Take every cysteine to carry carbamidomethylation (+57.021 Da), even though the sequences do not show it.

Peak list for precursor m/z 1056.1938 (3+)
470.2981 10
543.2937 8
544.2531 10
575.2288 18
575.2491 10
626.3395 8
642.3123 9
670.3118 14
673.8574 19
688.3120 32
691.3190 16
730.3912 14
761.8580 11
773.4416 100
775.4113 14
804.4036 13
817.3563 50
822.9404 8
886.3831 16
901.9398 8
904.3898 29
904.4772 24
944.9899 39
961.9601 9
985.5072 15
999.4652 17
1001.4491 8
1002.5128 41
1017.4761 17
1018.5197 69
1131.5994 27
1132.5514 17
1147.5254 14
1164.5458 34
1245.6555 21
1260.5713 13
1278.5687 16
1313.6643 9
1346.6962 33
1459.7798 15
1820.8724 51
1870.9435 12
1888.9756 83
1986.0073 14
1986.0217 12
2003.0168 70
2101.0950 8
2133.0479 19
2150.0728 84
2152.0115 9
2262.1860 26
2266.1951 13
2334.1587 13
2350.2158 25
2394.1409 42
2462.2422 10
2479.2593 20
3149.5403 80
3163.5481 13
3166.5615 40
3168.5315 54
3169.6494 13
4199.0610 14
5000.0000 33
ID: TTEQDLENLFNPFGQITSINMPIDSLTK [high, 90%]
PTMs: none
Chemical formula: C139H220N34O48S
Calculated monoisotopic mass: 3165.5540 Da
Cleavages seen: 7 of 27
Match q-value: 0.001
Residues whose order the peaks leave open: T1-D5, N8-S18, P22-K28
Marked peaks: 773.44: y7 | 1018.52: y9 | 817.36: b7 | 2394.14: b21 | 3166.56: prec | 688.31: b6 | 1131.60: y10 | 2350.22: y21 | 904.48: y8 | 2479.26: y22 | 575.23: b5 | 670.31: b6-18 | 2462.24: y22-17 | 543.29: int PFGQI

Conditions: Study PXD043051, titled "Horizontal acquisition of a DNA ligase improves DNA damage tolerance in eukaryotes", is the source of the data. The sample was prepared from Adineta vaga. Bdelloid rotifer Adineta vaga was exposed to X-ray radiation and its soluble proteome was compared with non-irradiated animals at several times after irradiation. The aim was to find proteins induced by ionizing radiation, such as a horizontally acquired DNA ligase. Conditions of this sample: material: whole animal soluble protein extract. enzyme=trypsin. The peptides were measured on timsTOF Pro.